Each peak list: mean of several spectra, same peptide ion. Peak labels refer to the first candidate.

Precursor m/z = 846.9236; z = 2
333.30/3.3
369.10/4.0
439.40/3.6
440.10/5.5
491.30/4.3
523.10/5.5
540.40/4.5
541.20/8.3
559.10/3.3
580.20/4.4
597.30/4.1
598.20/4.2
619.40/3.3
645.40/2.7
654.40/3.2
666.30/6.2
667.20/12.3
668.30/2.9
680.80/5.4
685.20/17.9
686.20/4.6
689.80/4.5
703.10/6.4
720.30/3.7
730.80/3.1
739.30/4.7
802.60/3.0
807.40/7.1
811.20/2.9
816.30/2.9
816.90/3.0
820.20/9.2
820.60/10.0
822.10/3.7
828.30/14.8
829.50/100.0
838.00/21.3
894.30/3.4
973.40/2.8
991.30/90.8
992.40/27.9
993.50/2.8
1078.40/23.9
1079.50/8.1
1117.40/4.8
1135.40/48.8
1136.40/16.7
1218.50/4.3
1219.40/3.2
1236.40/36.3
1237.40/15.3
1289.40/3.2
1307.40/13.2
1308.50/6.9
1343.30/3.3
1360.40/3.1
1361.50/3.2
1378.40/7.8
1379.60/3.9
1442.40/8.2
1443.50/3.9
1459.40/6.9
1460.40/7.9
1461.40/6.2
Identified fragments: {"369.10": "b4-NH3", "440.10": "b5-NH3", "541.20": "b6-NH3", "597.30": "b7-H2O", "598.20": "b7-NH3", "685.20": "b8-NH3", "686.20": "b8-NH3 M+1", "689.80": "y15^2", "703.10": "y7-NH3", "720.30": "y7", "739.30": "y16^2", "807.40": "y8", "838.00": "parent-H2O^2", "894.30": "y9", "991.30": "y10", "992.40": "y10 M+1", "1078.40": "y11", "1079.50": "y11 M+1", "1117.40": "y12-H2O", "1135.40": "y12", "1136.40": "y12 M+1", "1218.50": "y13-H2O", "1236.40": "y13", "1237.40": "y13 M+1", "1307.40": "y14", "1308.50": "y14 M+1", "1343.30": "b15-NH3", "1361.50": "y15-NH3", "1378.40": "y15", "1379.60": "y15 M+1", "1442.40": "b16-NH3", "1443.50": "b16-NH3 M+1"}
Peptide call: QSVAATGSPSSTQSAVSK
Confidence: 99%
Share of listed intensity explained: 63%
Bonds covered: 10 of 17
Order not fixed by the main ion series: Q1-S2, T12-K18

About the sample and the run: The sample was taken from Rattus norvegicus. The fragments were produced by CID. Fragment tolerance: 0.5 m/z.